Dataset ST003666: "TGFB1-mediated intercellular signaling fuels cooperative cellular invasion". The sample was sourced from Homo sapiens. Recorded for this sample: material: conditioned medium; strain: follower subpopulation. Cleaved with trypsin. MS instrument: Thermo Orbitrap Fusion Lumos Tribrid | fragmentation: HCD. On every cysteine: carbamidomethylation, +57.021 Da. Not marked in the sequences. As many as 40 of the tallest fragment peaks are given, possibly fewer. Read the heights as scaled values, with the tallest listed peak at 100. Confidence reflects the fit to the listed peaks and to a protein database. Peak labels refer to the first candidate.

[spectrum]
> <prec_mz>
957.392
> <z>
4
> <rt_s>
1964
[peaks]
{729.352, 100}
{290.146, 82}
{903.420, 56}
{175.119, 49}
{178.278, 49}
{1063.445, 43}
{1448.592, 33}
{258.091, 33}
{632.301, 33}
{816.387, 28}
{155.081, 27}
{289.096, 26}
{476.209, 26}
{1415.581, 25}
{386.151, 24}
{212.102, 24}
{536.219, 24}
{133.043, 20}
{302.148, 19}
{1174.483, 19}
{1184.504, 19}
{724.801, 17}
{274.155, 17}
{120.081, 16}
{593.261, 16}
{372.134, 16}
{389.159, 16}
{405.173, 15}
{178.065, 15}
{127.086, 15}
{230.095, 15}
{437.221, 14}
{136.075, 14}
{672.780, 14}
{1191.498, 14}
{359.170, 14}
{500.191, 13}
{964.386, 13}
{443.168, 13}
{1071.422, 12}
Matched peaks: 175.12: y_1 | 290.15: y_2 | 405.17: y_3 | 476.21: y_4 | 632.30: y_6 | 729.35: y_7 | 816.39: y_8 | 903.42: y_9 | 1063.45: y_10 | 1191.50: y_11 | 1448.59: y_13 | 724.80: y_13++ | 212.10: b_2 | 359.17: b_3 | 1071.42: b_9 | 536.22: b_9++ | 1184.50: b_10 | 672.78: b_11++ | 1415.58: b_12 | 230.10: y_4-NH3++ | 1174.48: y_11-NH3 | 127.09: internal PG-CO | 155.08: internal PG | 258.09: internal PC | 289.10: internal CQ | 302.15: internal PGF | 372.13: internal GPGC | 386.15: internal CQP | 443.17: internal PGCQ | 120.08: immonium F | 133.04: immonium C(cam) | 136.08: immonium Y
Matches:
1) PNFQGTHCELCAPGFYGPGCQPCQCSSPGVADDR (secure)
Modifications: only the fixed ones
Chemical formula: C158H232N48O54S5
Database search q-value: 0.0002
Stretches of unproven order: P1-N2, Q4-E9, P13-Q21, P22-C23, G29-V30